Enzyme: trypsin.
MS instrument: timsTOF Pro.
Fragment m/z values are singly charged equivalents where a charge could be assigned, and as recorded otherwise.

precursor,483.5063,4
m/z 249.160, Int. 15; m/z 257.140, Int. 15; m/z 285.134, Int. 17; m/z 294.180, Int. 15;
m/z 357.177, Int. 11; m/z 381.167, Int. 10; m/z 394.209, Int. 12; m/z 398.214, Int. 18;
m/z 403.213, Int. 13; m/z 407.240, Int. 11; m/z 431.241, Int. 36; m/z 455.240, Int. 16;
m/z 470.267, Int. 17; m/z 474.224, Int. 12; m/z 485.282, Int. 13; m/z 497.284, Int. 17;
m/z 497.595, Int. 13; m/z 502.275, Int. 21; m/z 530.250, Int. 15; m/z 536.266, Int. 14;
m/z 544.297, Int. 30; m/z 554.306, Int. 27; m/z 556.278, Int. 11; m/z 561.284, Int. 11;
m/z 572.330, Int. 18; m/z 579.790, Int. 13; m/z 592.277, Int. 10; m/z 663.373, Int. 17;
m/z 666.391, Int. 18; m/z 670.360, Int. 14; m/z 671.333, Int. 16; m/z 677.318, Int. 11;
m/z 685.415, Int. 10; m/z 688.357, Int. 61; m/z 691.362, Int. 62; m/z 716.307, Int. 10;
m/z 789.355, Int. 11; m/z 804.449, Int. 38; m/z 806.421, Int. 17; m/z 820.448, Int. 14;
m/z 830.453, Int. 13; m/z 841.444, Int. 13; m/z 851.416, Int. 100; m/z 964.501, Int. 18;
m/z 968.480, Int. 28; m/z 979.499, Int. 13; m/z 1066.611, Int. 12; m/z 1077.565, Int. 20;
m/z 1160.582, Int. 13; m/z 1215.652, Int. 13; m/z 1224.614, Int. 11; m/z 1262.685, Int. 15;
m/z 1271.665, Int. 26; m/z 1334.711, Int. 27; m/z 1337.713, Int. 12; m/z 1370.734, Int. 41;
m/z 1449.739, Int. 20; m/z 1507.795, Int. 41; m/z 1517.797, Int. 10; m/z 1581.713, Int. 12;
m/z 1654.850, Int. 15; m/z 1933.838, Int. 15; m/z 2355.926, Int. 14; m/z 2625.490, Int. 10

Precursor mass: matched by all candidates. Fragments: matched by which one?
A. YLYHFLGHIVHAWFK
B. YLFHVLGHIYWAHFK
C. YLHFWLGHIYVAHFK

Option B, YLFHVLGHIYWAHFK. Per candidate, the matched b and y ions number 4 for A, 13 for B and 7 for C.

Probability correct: 0.99
Peak identities: a2 (249.16), y2 (294.18), internal-HVLG (407.24), y3 (431.24), internal-LFHV (497.28), y4 (502.28), b4 (561.28), y9²⁺ (579.79), y5-NH3 (671.33), y5 (688.36), b7 (830.45), y6 (851.42), y7 (964.50), y10 (1271.67), y11 (1370.73), y12 (1507.80), y13 (1654.85)